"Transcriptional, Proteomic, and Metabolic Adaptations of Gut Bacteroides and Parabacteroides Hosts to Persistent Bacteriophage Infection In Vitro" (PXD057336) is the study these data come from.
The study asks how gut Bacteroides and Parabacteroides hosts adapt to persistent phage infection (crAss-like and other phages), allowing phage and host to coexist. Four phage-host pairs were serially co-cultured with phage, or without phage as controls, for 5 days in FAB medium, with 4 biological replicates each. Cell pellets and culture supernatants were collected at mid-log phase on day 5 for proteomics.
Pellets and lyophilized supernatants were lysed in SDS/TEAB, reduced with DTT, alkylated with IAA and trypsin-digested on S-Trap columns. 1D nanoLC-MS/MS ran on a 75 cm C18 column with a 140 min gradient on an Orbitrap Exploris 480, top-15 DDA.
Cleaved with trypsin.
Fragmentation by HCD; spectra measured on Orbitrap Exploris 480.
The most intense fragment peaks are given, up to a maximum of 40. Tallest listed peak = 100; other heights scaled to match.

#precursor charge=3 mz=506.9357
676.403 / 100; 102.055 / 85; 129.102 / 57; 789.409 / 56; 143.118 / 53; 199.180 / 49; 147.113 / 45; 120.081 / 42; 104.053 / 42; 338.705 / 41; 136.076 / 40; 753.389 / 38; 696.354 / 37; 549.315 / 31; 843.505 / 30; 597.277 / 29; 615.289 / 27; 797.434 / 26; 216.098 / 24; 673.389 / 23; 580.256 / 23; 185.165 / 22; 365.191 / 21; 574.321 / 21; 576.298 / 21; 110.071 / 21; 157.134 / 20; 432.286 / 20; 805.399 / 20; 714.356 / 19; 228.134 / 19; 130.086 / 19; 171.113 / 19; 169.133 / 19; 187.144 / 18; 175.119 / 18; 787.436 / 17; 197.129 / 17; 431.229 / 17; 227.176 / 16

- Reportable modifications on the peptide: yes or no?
  None to report.

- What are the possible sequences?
  QHVYSVEPFSVVK
Confidence in the match: firm, 98%
Close rivals: none in contention

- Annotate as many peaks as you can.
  {"102.06": "immonium E", "110.07": "immonium H", "120.08": "immonium F", "129.10": "y(1)-18", "130.09": "y(1)-17", "136.08": "immonium Y", "147.11": "y(1)", "338.71": "y(6)^2", "365.19": "b(3)", "431.23": "PFSV internal", "432.29": "y(4)", "597.28": "b(5)-18", "615.29": "b(5)", "676.40": "y(6)", "714.36": "b(6)", "787.44": "y(7)-18"}

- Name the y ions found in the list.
  y1, y4 and y6.

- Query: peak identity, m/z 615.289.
  That's b(5) at m/z 615.289, in other words the first 5 residues (QHVYS), charge 1+.

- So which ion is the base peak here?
  m/z: 676.403 | Ion: y(6) | Description: the last 6 residues (PFSVVK), charge 1+

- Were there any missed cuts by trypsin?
  Zero.